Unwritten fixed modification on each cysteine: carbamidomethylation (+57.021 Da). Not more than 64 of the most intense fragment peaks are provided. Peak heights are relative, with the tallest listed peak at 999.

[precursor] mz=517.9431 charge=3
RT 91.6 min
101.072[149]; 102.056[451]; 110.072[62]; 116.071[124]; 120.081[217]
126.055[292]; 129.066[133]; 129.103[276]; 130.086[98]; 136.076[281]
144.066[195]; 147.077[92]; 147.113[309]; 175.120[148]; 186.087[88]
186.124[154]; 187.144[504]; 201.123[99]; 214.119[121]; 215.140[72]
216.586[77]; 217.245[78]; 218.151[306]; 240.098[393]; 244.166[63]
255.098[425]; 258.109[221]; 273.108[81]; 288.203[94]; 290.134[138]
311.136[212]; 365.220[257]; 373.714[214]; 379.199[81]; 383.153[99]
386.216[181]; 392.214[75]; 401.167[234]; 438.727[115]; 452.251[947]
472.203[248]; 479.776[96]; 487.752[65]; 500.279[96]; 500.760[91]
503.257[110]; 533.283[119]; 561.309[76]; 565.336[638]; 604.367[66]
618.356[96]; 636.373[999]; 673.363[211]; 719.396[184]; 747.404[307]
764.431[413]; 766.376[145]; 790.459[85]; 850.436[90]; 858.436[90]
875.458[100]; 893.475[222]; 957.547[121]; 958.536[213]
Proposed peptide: HTLVEADIGIQAER
Conf.: likely
Lower-ranked matches: GIARASGGTSEFITGK (unlikely)
More than one peptide fits the precursor and some of the fragments.
Measured neutral mass: 1550.807 Da
Fragment annotation for the first candidate:
175.120: y1
503.257: y4
673.363: y6
766.376: b7
101.072: immonium Q
102.056: immonium E
110.072: immonium H

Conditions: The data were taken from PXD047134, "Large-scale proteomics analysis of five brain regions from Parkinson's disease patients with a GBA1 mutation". The sample comes from Homo sapiens. Experimental condition: material: brain tissue; clinical group: idiopathic Parkinson's disease. Proteins were digested with trypsin. Instrument: Q Exactive HF (fragmentation by HCD).